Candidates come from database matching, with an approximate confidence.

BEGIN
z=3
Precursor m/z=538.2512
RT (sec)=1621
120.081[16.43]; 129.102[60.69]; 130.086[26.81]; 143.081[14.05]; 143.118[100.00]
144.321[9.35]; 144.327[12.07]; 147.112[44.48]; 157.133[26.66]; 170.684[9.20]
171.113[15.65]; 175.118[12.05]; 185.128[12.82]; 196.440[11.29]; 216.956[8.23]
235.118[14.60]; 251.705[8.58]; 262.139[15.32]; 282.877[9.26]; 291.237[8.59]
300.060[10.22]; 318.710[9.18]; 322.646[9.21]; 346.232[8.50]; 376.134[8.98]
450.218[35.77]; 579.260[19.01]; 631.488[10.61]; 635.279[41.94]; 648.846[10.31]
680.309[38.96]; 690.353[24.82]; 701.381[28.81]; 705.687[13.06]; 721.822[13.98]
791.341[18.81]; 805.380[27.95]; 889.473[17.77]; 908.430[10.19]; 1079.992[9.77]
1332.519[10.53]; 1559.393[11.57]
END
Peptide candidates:
- GLSRFEDQTETSDK [0.99]
Modifications: none
Molecular formula: C66H105N19O28
Calculated mass: 1611.7376 Da
Share of listed intensity explained: 56%
Bonds covered: 8 of 13
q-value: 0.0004
Protein: ADP-ribosylation factor GTPase-activating protein 3 (ARFGAP3, A0A671VU95)
Location: 363-376
Observed mass: 1611.732 Da
Fragment matches: y1 (147.112) | y2 (262.139) | y4 (450.218) | y5 (579.260) | y6 (680.309) | y12(2+) (721.822) | b2 (171.113) | b6 (690.353) | b7 (805.380) | y1-18 (129.102) | y1-17 (130.086) | y7-17 (791.341) | a2 (143.118) | imm. F (120.081)

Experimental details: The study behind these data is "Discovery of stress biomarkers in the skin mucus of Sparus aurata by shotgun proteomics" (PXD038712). The sample originates from Sparus aurata. Sample details: material: skin mucus; treatment: hypoxia. The proteins had been digested by trypsin. Spectrometer: Q Exactive.